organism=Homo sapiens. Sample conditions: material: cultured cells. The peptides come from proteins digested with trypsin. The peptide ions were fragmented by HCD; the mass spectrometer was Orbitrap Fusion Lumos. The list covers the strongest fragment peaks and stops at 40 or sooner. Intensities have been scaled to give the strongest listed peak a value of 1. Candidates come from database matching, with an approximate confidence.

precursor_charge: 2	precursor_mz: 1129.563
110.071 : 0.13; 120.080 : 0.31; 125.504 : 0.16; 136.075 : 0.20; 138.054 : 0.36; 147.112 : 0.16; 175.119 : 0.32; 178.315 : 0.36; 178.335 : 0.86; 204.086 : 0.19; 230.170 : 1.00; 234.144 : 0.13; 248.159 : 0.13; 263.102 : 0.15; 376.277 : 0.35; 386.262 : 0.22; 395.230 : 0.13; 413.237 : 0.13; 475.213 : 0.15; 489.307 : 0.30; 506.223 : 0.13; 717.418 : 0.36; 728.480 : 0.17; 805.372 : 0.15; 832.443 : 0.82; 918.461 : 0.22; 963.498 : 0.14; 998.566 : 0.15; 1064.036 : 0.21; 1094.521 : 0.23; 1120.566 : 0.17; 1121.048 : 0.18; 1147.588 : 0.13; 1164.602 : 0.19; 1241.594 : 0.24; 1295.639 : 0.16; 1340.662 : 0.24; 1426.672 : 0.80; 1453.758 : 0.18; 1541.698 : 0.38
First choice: MK(tmt)IDDMMFVLQGQWMR 0.99
PTMs: a TMT 6/10/11-plex tag on K2
Formula: C97[13C]4H161N24[15N]O25S4
Calculated mass: 2257.1083 Da
Share of listed intensity explained: 63%
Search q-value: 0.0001
Protein's organism: Homo sapiens
Measured neutral mass: 2257.111 Da
Order not shown by the fragments: I3-D4, Q11-M15
Annotation:
* 120.08 = imm. F
* 175.12 = y1
* 230.17 = cleaved tag
* 475.21 = y3-NH3
* 489.31 = b2
* 717.42 = b4
* 805.37 = y6
* 832.44 = b5
* 918.46 = y7
* 963.50 = b6
* 1064.04 = y15++
* 1094.52 = b7
* 1120.57 = parent-H2O++
* 1121.05 = parent-NH3++
* 1147.59 = y9-NH3
* 1164.60 = y9
* 1241.59 = b8
* 1295.64 = y10
* 1340.66 = b9
* 1426.67 = y11
* 1453.76 = b10
* 1541.70 = y12